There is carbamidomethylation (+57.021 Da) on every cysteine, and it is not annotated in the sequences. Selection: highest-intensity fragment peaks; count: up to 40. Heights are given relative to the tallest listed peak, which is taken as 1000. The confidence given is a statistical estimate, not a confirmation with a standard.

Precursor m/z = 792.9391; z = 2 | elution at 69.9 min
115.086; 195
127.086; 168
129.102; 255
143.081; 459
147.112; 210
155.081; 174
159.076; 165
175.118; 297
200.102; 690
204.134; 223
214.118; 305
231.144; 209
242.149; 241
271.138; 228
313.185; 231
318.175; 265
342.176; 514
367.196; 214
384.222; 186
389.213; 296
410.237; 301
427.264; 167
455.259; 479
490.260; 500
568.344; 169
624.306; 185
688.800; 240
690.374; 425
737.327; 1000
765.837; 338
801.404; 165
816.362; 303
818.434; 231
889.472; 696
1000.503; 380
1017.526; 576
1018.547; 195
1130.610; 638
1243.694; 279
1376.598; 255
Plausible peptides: {"AAAQLLQAQSLTANGK": "very high"}
Modified residues: none; Chemical formula: C67H117N21O23; Monoisotopic mass: 1583.8631 Da; Precursor error: +0.3 ppm; Share of listed intensity explained: 69%; Order not fixed by the main ion series: S10-L11
Marked peaks: 115.086: a2, 129.102: y1-H2O, 143.081: b2, 147.112: y1, 200.102: int. AQ, 204.134: y2, 214.118: b3, 242.149: int. QL, 271.138: int. AAQ, 313.185: int. AQL, 318.175: y3, 342.176: b4, 384.222: int. AAQL, 389.213: y4, 427.264: a5, 455.259: b5, 490.260: y5, 568.344: b6, 690.374: y7, 801.404: y8-NH3, 818.434: y8, 889.472: y9, 1000.503: y10-NH3, 1017.526: y10, 1130.610: y11, 1243.694: y12

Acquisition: Sample organism: Sparus aurata. The sample: material: skin mucus; treatment: hypoxia. enzyme=trypsin. The data come from Q Exactive.